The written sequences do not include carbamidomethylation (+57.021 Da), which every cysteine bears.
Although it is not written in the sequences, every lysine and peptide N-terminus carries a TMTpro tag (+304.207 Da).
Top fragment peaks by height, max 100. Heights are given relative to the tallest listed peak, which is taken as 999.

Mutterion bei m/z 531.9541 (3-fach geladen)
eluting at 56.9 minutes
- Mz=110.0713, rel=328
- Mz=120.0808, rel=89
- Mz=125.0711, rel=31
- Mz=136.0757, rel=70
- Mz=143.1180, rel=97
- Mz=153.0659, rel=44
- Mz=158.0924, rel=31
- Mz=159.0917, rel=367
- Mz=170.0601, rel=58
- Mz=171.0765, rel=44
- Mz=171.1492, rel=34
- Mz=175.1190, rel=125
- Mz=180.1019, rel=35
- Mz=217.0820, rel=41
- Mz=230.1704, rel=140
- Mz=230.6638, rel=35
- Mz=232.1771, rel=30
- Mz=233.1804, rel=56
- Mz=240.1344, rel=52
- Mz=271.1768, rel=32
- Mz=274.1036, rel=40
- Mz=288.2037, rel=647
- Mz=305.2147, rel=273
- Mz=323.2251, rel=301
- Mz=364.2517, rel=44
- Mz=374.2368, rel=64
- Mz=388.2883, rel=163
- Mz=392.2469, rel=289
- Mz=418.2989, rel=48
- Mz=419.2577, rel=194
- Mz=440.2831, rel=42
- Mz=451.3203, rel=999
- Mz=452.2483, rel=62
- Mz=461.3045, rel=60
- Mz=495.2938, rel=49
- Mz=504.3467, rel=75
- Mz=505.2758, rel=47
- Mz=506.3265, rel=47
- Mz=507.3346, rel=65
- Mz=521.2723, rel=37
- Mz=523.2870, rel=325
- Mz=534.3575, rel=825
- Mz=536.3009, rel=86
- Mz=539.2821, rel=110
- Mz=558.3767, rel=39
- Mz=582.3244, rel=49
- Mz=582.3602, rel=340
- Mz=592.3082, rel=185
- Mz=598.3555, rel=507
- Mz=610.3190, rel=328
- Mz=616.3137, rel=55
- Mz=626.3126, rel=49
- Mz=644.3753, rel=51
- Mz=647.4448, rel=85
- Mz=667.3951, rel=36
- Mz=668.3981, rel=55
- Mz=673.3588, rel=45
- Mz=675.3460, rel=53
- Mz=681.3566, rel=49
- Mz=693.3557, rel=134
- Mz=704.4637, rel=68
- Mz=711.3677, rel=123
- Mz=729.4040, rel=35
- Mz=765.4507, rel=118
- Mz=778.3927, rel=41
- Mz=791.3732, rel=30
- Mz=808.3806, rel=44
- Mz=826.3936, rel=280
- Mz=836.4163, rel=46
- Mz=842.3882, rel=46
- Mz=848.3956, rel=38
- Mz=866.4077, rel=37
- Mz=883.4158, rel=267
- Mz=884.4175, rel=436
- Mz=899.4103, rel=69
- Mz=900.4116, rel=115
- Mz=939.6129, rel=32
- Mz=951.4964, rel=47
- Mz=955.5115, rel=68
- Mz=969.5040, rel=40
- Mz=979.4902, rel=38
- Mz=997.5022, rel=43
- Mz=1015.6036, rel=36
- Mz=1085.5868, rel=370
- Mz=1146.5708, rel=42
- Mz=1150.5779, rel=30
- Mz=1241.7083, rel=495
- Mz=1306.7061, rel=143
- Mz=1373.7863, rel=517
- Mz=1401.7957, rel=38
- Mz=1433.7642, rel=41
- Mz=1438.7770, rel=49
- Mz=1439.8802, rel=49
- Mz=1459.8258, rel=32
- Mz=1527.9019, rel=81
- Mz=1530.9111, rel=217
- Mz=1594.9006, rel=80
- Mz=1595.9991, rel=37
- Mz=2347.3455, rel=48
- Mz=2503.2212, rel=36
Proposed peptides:
1) SMSTDGLM(ox)K (secure, 99%)
Modified residues: oxidation on M8
Formula: C54[13C]14H118N12[15N]4O22S2
Share of listed intensity explained: 38%
Bond coverage: 8 of 8
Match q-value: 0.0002
Neutral mass: 1592.840 Da
Order not fixed by the main ion series: none
Peak annotations: 274.1036 is int(TDG), 305.2147 is cleaved tag, 364.2517 is a(1), 392.2469 is b(1), 451.3203 is y(1), 495.2938 is a(2), 505.2758 is b(2)-H2O, 523.2870 is b(2), 534.3575 is y(2)-CH4SO, 582.3244 is a(3), 592.3082 is b(3)-H2O, 598.3555 is y(2), 610.3190 is b(3), 647.4448 is y(3)-CH4SO, 693.3557 is b(4)-H2O, 704.4637 is y(4)-CH4SO, 711.3677 is b(4), 808.3806 is b(5)-H2O, 826.3936 is b(5), 883.4158 is b(6)

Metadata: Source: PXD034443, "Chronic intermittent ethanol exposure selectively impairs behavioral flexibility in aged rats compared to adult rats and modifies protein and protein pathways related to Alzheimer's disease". Sample species: Rattus norvegicus. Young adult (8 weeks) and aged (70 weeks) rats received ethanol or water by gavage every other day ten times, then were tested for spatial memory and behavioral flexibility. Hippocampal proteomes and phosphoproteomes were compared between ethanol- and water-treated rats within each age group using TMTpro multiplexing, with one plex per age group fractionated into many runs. Recorded for this sample: material: hippocampus; time: young adult (8 weeks old at start); tmt mix: ethanol gavage and water gavage rats; fraction: 6. Enzyme: trypsin. The mass spectrometer used for acquisition was Q Exactive HF.